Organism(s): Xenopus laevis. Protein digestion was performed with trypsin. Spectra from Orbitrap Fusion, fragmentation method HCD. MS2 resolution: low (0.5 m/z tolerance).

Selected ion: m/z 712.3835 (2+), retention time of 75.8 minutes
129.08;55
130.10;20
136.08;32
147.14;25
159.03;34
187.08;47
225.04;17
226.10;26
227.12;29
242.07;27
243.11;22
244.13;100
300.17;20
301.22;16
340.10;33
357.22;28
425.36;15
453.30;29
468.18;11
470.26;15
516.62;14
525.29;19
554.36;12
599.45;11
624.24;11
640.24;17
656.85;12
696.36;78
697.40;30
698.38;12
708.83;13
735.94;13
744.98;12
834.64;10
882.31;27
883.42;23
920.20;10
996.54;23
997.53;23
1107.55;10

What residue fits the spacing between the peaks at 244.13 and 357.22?
Difference 113.09, in line with leucine or isoleucine (L/I) (residue mass 113.08).

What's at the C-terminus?
Lysine, symbol K.

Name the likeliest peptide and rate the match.
GELQNWPELLPK (very strong, 99%)

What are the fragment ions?
129.08: y(1)-H2O+
147.14: y(1)+
187.08: b(2)+
226.10: y(2)-H2O+
227.12: y(2)-NH3+
244.13: y(2)+
300.17: b(3)+
357.22: y(3)+
453.30: y(4)-NH3+
470.26: y(4)+
525.29: b(5)-NH3+
599.45: y(5)+
696.36: y(6)+
697.40: y(6)+ iso1
996.54: y(8)+
1107.55: y(9)-NH3+

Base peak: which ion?
m/z: 244.13 | Ion: y(2)+ | Description: the last 2 residues (PK), charge 1+

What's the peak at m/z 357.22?
The signal at m/z 357.22 is annotated y(3)+: the last 3 residues (LPK), charge 1+.

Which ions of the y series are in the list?
y1, y2, y3, y4, y5, y6 and y8.